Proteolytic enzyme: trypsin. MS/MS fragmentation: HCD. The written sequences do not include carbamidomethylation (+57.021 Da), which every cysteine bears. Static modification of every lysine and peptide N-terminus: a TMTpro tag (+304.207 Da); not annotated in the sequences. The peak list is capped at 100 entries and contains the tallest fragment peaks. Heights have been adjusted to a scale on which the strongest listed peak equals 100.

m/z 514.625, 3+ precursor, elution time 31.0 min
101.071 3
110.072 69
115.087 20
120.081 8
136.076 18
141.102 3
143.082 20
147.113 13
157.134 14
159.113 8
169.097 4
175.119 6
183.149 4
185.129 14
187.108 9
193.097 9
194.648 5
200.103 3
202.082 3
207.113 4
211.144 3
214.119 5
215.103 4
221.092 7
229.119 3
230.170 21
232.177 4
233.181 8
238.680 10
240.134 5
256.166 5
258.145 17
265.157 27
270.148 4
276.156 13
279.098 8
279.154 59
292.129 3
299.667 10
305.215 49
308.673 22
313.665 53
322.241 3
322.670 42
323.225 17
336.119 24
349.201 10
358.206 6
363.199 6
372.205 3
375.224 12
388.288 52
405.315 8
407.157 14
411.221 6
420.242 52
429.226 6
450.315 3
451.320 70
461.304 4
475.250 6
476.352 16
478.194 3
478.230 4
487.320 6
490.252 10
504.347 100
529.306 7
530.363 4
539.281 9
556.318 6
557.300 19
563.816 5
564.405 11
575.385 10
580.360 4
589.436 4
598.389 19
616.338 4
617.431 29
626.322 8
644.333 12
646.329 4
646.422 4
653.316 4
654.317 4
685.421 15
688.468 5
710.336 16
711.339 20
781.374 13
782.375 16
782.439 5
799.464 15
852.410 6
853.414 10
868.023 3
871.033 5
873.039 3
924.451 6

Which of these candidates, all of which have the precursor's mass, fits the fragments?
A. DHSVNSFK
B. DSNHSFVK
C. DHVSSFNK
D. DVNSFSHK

A.

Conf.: firm, 99%
Annotation:
ion	m/z
y1	451.320
y2	598.389
y3	685.421
y4	799.464
b1	420.242
b2	557.300
b2^2	279.154
b3	644.333
b3^2	322.670
b4^2	372.205
b5^2	429.226
y4-17	782.439
b2-18^2	270.148
b3-18	626.322
b3-18^2	313.665
b4-18^2	363.199
a2	529.306
a3	616.338
H immonium	110.072
F immonium	120.081
cleaved tag	305.215